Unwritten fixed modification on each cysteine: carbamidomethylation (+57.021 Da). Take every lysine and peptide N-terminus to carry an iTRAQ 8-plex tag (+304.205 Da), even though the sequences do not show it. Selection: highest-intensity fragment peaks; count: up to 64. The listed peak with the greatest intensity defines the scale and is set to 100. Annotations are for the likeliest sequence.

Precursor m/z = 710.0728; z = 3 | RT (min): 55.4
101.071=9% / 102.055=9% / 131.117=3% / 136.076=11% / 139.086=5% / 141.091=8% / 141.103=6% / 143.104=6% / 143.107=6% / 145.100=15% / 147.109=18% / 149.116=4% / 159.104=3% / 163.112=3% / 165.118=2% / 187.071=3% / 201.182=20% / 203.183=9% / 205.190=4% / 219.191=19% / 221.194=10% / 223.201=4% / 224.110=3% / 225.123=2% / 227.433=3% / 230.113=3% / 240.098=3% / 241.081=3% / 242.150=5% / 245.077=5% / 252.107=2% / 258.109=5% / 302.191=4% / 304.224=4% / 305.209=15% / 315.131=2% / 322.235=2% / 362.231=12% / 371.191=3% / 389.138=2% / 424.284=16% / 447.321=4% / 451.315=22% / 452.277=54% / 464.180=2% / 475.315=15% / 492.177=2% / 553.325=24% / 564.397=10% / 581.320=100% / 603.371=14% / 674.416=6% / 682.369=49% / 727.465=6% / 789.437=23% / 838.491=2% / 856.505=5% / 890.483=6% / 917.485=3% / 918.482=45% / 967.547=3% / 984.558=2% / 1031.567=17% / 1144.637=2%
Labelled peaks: 101.071 = imm. Q | 102.055 = imm. E | 136.076 = imm. Y | 305.209 = intact tag | 315.131 = internal QAD | 362.231 = b1 | 371.191 = internal LQE | 447.321 = a2 | 451.315 = y1 | 475.315 = b2 | 564.397 = y2 | 603.371 = b3 | 674.416 = b4 | 727.465 = y3 | 789.437 = b5 | 838.491 = y4-H2O | 856.505 = y4 | 890.483 = a6 | 918.482 = b6 | 967.547 = y5-NH3 | 984.558 = y5 | 1031.567 = b7 | 1144.637 = b8
ID: GIQADEILQEYLK
How sure: confident, 99%
Chemical formula: C82[13C]14H158N22[15N]2O29; Precursor error: -3.3 ppm; From protein: GB1/RHD3-type G domain-containing protein (LOC102170144, A0A452FG86); Species: Capra hircus; Measured neutral mass: 2127.197 Da; Order not shown by the fragments: none

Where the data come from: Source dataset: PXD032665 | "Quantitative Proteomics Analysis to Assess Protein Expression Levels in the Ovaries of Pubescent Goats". The sample originates from Capra hircus. Conditions of this sample: strain: Anhui white goat; material: ovary; itraq mix: prepubertal and pubertal ovaries. Protease: trypsin. Acquisition instrument: Q Exactive HF.